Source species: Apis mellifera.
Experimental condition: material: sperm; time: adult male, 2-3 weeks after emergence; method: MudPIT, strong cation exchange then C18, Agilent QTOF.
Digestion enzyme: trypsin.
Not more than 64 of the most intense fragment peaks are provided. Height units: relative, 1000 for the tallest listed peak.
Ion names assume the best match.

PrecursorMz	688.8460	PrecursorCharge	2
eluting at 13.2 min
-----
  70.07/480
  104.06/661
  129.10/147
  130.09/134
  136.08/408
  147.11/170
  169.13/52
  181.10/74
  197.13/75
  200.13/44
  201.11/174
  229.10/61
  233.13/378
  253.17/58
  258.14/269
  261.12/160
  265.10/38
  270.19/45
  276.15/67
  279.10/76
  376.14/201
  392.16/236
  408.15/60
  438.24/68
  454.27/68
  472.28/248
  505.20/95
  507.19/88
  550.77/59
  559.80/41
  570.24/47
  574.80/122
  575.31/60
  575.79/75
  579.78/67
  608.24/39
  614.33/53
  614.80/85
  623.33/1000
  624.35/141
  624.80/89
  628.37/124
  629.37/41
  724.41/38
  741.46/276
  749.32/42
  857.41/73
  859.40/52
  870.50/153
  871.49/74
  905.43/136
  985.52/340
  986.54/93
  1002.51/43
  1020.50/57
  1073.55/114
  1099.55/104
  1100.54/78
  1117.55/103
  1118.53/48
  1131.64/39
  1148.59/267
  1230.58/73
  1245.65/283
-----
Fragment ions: 147.11 is y1 | 276.15 is y2 | 472.28 is y4 | 628.37 is y5 | 741.46 is y6 | 870.50 is y7 | 985.52 is y8 | 1148.59 is y9 | 574.80 is y9^2 | 1245.65 is y10 | 623.33 is y10^2 | 229.10 is b2 | 392.16 is b3 | 507.19 is b4 | 749.32 is b6 | 905.43 is b7 | 1230.58 is b10 | 129.10 is y1-H2O | 130.09 is y1-NH3 | 258.14 is y2-H2O | 454.27 is y4-H2O | 614.33 is y10-H2O^2 | 614.80 is y10-NH3^2 | 201.11 is a2 | 169.13 is internal PV-CO | 197.13 is internal PV | 233.13 is internal PY-CO | 261.12 is internal PY | 270.19 is internal LR | 279.10 is internal YD | 376.14 is internal PYD | 408.15 is internal YDE | 505.20 is internal PYDE | 70.07 is imm. P | 136.08 is imm. Y | 871.49 is y7 M+1 | 986.54 is y8 M+1
Match: MPYDELRPVEK
Probability: 99%
Modified residues: none | Mass error: -2.3 ppm | Cleavages seen: 9 of 10 | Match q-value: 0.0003 | Protein match: Uncharacterized protein LOC724258 (LOC724258, A0A7M7IEY6) | Protein positions: 237-247 | Taxon: Apis mellifera | Observed mass: 1375.677 Da